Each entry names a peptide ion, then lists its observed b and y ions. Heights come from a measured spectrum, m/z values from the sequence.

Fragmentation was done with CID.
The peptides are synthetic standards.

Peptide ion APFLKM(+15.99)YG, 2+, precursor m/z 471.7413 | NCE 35
-----
169.097; 9 = b(2)+
239.103; 8 = y(2)+
316.166; 9 = b(3)+
352.694; 2 = b(6)++
386.138; 5 = y(3)+
387.696; 31 = y(6)++
429.250; 11 = b(4)+
434.225; 23 = b(7)++
436.223; 100 = y(7)++
514.233; 26 = y(4)+
557.345; 4 = b(5)+
627.317; 19 = y(5)+
704.380; 8 = b(6)+
774.385; 36 = y(6)+
-----

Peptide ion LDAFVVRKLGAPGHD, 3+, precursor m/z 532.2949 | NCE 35
-----
229.118; 14 = b(2)+
248.611; 3 = y(5)++
271.104; 4 = y(2)+
300.155; 8 = b(3)+
328.125; 3 = y(3)+
333.664; 5 = y(7)++
397.711; 3 = y(8)++
401.235; 6 = b(7)++
425.178; 18 = y(4)+
447.224; 6 = b(4)+
465.282; 20 = b(8)++
475.762; 9 = y(9)++
496.215; 8 = y(5)+
521.824; 15 = b(9)++
525.296; 10 = y(10)++
546.292; 3 = b(5)+
550.335; 3 = b(10)++
553.237; 18 = y(6)+
574.830; 29 = y(11)++
585.853; 3 = b(11)++
648.365; 45 = y(12)++
662.890; 8 = b(13)++
666.321; 10 = y(7)+
683.883; 100 = y(13)++
731.420; 24 = b(14)++
741.397; 47 = y(14)++
794.416; 3 = y(8)+
801.462; 3 = b(7)+
929.557; 5 = b(8)+
-----

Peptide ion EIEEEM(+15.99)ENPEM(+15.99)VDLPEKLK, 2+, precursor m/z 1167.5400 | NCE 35
-----
388.292; 14 = y(3)+
517.334; 5 = y(4)+
614.387; 71 = y(5)+
727.471; 100 = y(6)+
842.498; 33 = y(7)+
852.913; 14 = y(14)++
906.340; 10 = b(7)+
917.434; 14 = y(15)++
941.567; 19 = y(8)+
981.955; 19 = y(16)++
1020.383; 19 = b(8)+
1037.945; 5 = b(17)++
1046.477; 10 = y(17)++
1088.602; 14 = y(9)+
1094.487; 43 = b(18)++
1117.435; 10 = b(9)+
1246.478; 5 = b(10)+
1314.697; 86 = y(11)+
1393.513; 10 = b(11)+
1428.740; 43 = y(12)+
1492.582; 10 = b(12)+
1557.783; 10 = y(13)+
1607.609; 24 = b(13)+
1704.818; 5 = y(14)+
1720.693; 19 = b(14)+
-----

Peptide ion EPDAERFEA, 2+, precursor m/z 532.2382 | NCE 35
-----
219.098; 14 = y(2)+
342.130; 3 = b(3)+
361.677; 3 = y(6)++
366.166; 43 = y(3)+
413.167; 3 = b(4)+
419.190; 30 = y(7)++
423.193; 5 = b(7)++
467.717; 11 = y(8)++
487.714; 24 = b(8)++
522.267; 100 = y(4)+
651.310; 59 = y(5)+
698.310; 8 = b(6)+
722.347; 19 = y(6)+
837.374; 16 = y(7)+
-----

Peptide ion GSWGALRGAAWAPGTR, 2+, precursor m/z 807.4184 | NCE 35
-----
276.167; 3 = y(2)+
331.140; 1 = b(3)+
333.188; 4 = y(3)+
388.162; 4 = b(4)+
393.206; 1 = b(8)++
428.725; 1 = b(9)++
430.241; 43 = y(4)+
443.730; 3 = y(9)++
459.199; 5 = b(5)+
501.278; 19 = y(5)+
521.781; 5 = y(10)++
572.283; 5 = b(6)+
578.323; 5 = y(11)++
592.802; 4 = b(12)++
613.841; 5 = y(12)++
641.328; 6 = b(13)++
642.352; 66 = y(13)++
669.839; 4 = b(14)++
687.357; 22 = y(6)+
720.363; 8 = b(15)++
728.384; 28 = b(7)+
735.392; 15 = y(14)++
758.394; 22 = y(7)+
778.908; 67 = y(15)++
785.405; 61 = b(8)+
829.432; 14 = y(8)+
856.442; 10 = b(9)+
886.453; 81 = y(9)+
927.480; 15 = b(10)+
1042.554; 3 = y(10)+
1113.559; 24 = b(11)+
1155.638; 3 = y(11)+
1184.596; 100 = b(12)+
1226.675; 1 = y(12)+
1283.697; 3 = y(13)+
1338.670; 6 = b(14)+
1439.718; 19 = b(15)+
-----

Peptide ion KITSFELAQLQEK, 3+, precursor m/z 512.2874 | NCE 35
-----
147.113; 2 = y(1)+
215.637; 1 = b(4)++
242.186; 4 = b(2)+
259.153; 4 = y(4)++
276.155; 18 = y(2)+
323.182; 11 = y(5)++
343.234; 7 = b(3)+
353.692; 11 = b(6)++
358.701; 33 = y(6)++
404.214; 49 = y(3)+
410.234; 52 = b(7)++
415.243; 30 = y(7)++
430.266; 5 = b(4)+
445.753; 94 = b(8)++
479.764; 6 = y(8)++
517.298; 38 = y(4)+
553.298; 3 = y(9)++
566.324; 36 = b(10)++
577.334; 14 = b(5)+
596.814; 3 = y(10)++
630.353; 35 = b(11)++
645.357; 100 = y(5)+
647.338; 7 = y(11)++
694.875; 45 = b(12)++
703.880; 4 = y(12)++
706.377; 74 = b(6)+
716.394; 56 = y(6)+
819.461; 44 = b(7)+
829.478; 13 = y(7)+
890.498; 14 = b(8)+
1018.557; 8 = b(9)+
-----

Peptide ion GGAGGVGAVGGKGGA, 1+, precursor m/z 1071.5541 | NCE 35
-----
389.214; 4 = y(5)+
399.199; 5 = b(6)+
446.236; 50 = y(6)+
527.257; 10 = b(8)+
545.304; 24 = y(7)+
616.341; 11 = y(8)+
626.326; 42 = b(9)+
673.363; 62 = y(9)+
683.347; 16 = b(10)+
740.369; 15 = b(11)+
772.431; 16 = y(10)+
829.453; 23 = y(11)+
868.464; 100 = b(12)+
886.474; 40 = y(12)+
925.485; 76 = b(13)+
957.511; 35 = y(13)+
982.506; 56 = b(14)+
1014.533; 11 = y(14)+
-----

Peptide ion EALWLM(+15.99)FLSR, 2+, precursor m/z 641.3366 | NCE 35
-----
201.087; 5 = b(2)+
262.151; 38 = y(2)+
314.171; 12 = b(3)+
335.173; 2 = y(5)++
375.235; 14 = y(3)+
391.715; 4 = y(6)++
484.755; 30 = y(7)++
500.250; 21 = b(4)+
522.303; 42 = y(4)+
541.297; 24 = y(8)++
576.815; 10 = y(9)++
613.334; 94 = b(5)+
669.339; 62 = y(5)+
760.370; 9 = b(6)+
782.423; 100 = y(6)+
907.438; 3 = b(7)+
968.502; 35 = y(7)+
1020.522; 15 = b(8)+
1081.586; 9 = y(8)+
1107.554; 5 = b(9)+
1152.623; 2 = y(9)+
-----

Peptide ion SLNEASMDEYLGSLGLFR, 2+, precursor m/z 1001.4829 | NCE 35
-----
315.166; 2 = b(3)+
322.187; 8 = y(2)+
435.271; 6 = y(3)+
444.209; 2 = b(4)+
492.293; 36 = y(4)+
515.246; 5 = b(5)+
602.278; 2 = b(6)+
605.377; 21 = y(5)+
692.409; 31 = y(6)+
700.848; 1 = y(12)++
733.319; 6 = b(7)+
749.430; 100 = y(7)+
844.403; 2 = y(15)++
848.345; 5 = b(8)+
862.515; 42 = y(8)+
901.425; 10 = y(16)++
957.967; 3 = y(17)++
977.388; 11 = b(9)+
1025.578; 27 = y(9)+
1140.451; 13 = b(10)+
1154.620; 13 = y(10)+
1253.535; 24 = b(11)+
1269.647; 31 = y(11)+
1310.557; 10 = b(12)+
1397.589; 7 = b(13)+
1400.688; 15 = y(12)+
1487.720; 25 = y(13)+
1510.673; 7 = b(14)+
1558.757; 8 = y(14)+
1567.694; 3 = b(15)+
1680.779; 8 = b(16)+
1687.800; 2 = y(15)+
1827.847; 4 = b(17)+
-----